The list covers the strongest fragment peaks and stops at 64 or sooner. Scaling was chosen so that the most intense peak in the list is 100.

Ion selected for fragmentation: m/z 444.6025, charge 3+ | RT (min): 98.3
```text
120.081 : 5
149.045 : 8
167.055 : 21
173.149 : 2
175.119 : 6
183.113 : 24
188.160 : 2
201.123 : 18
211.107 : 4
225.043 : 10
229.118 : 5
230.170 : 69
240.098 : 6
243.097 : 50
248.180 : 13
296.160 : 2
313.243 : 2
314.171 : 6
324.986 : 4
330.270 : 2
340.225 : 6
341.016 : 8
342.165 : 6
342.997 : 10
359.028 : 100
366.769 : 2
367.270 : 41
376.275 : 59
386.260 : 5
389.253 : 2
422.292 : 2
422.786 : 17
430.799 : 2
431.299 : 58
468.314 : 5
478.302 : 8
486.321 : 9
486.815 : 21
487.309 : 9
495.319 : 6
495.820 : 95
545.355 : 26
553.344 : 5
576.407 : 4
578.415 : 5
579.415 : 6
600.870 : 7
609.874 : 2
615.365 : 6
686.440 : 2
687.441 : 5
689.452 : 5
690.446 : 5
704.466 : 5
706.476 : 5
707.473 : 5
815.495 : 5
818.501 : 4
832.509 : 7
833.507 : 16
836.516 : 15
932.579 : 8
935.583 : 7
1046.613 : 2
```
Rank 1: [+42.0106]-AEVEQK[+229.1629]K[+229.1629], probability 0.99
Modifications: acetylation on the N-terminus, a TMT 6/10/11-plex tag on K6 and a TMT 6/10/11-plex tag on K7; Molecular formula: C53[13C]8H104N12[15N]2O18; Calculated mass: 1330.7862 Da; Precursor error: -0.4 ppm; Intensity explained: 57%; Cleavages seen: 6 of 6; Protein: Small ribosomal subunit protein uS19 (RPS15, P62841); Measured neutral mass: 1330.786 Da
What each peak is: int. EV-28 201.123, int. EV-18 211.107, int. EV 229.118, tag ion 230.170, b(2) 243.097, a(3) 314.171, b(3) 342.165, y(2)^2+ 367.270, y(1) 376.275, y(3)-17^2+ 422.786, y(3)^2+ 431.299, int. QK[+229.1629] 486.321, y(4)-18^2+ 486.815, y(4)-17^2+ 487.309, y(4)^2+ 495.820, y(5)^2+ 545.355, y(6)-18^2+ 600.870, y(6)^2+ 609.874, int. EQK[+229.1629] 615.365

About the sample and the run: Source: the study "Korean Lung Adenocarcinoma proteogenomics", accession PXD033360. The sample analysed here came from Homo sapiens. Sample details: material: lung tissue; clinical group: never-smoker lung adenocarcinoma without EGFR or ALK alteration; extract: tryptic peptides, high-pH reversed-phase fraction, global proteome; fraction: 24. The peptides come from proteins digested with trypsin. Instrument: Q Exactive (fragmentation by HCD).